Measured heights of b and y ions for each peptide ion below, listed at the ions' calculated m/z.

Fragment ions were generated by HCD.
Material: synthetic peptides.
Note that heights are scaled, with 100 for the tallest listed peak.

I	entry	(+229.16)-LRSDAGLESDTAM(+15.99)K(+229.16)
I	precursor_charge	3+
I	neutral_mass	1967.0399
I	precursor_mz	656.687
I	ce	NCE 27
351.211|50.0 b4^2
376.276|25.0 y1
523.311|25.0 y2
536.303|50.0 b8^2
579.819|12.5 b9^2
594.348|12.5 y3
637.333|100.0 b10^2
687.857|37.5 b11^2
695.396|25.0 y4
723.375|25.0 b12^2